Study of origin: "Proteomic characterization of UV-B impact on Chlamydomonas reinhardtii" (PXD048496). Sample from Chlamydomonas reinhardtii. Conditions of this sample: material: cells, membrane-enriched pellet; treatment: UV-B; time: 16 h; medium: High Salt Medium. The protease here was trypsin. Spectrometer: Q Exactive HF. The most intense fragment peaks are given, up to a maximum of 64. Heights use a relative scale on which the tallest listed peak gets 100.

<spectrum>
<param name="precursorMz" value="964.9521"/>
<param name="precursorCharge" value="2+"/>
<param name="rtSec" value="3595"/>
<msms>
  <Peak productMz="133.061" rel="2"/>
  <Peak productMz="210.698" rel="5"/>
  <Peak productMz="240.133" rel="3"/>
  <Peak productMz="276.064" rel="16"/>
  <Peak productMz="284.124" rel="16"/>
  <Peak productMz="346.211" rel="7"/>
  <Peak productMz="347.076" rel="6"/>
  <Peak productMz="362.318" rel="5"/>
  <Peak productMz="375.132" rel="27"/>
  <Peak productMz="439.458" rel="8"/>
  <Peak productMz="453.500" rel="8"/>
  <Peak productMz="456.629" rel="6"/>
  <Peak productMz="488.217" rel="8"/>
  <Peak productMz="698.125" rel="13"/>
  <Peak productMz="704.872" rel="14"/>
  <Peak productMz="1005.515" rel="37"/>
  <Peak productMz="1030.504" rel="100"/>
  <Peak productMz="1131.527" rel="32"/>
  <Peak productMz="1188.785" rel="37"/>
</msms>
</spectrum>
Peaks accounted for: 276.064 [b2], 346.211 [y3], 375.132 [b3], 488.217 [b4], 1030.504 [y9]
Match: DC[Carbamidomethyl]VLFYTPDTEELAQK
How sure: high
Alternative assignments: -
Calculated monoisotopic mass: 1927.8873 Da
Share of listed intensity explained: 45%
Order taken from the database: D1-C2, F5-T7, P8-L13, A14-K16